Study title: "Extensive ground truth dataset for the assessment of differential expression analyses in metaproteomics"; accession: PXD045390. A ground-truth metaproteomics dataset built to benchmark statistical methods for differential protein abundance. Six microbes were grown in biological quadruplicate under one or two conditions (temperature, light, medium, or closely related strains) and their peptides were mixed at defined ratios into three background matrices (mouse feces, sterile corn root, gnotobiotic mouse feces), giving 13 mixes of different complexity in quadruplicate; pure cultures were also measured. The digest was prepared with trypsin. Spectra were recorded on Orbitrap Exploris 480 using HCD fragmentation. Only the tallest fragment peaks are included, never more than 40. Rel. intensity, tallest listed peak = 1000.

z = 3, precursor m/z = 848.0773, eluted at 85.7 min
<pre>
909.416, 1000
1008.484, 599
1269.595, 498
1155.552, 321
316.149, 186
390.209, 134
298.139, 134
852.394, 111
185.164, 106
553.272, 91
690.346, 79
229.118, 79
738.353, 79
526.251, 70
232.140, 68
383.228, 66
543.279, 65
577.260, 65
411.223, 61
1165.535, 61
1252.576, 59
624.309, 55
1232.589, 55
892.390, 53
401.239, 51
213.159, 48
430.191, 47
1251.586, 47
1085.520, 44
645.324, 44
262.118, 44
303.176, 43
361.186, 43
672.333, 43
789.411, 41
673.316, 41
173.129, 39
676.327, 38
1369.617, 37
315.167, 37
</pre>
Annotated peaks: a2 at 185.164; b2 at 213.159; y7^2 at 411.223; y12^2 at 673.316; y6-18 at 690.346; b16-18^2 at 852.394; b17-17^2 at 909.416; y21^2 at 1165.535
Top candidate: IVGEVMGNYHPHGDQSIYDALAR
How sure: 0.60
Measured neutral mass: 2541.210 Da